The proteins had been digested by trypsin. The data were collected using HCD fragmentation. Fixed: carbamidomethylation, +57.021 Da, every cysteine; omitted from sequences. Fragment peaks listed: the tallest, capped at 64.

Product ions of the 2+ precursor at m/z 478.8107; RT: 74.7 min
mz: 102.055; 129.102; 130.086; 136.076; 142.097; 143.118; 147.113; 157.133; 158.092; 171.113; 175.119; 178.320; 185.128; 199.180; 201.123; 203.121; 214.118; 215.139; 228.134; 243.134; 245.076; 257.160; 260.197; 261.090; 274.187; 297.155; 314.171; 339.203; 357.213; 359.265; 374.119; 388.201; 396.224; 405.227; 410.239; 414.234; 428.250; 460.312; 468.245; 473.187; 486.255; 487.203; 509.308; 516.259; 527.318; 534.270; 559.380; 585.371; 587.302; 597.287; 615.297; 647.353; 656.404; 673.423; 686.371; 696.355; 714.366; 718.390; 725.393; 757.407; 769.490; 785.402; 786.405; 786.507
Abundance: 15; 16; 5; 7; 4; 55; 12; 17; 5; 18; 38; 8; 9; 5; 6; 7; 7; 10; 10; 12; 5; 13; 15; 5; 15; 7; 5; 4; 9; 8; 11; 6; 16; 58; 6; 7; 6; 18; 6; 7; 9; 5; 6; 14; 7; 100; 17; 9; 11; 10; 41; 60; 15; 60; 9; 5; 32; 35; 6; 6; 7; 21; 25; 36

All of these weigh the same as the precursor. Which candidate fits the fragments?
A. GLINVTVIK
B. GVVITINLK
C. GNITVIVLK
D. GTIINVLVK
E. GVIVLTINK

A: GLINVTVIK. b and y ions matched: 8 for A, 2 for B, 3 for C, 2 for D and 1 for E.

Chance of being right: 0.99
Ion assignments:
129.102: y_1-H2O
130.086: y_1-NH3
143.118: a_2
147.113: y_1
171.113: b_2
260.197: y_2
359.265: y_3
414.234: int(NVTV)
428.250: int(INVT)
460.312: y_4
559.380: y_5
673.423: y_6
786.507: y_7
Looks chimeric with: KLDEEVALEMVR/3 at m/z 477.92, with y_1 175.119, y_2 274.187, b_3 357.213, y_3 405.227, b_4 486.255, y_4 534.270, b_5 615.297, y_5 647.353, b_6 714.366, y_6 718.390, b_7 785.402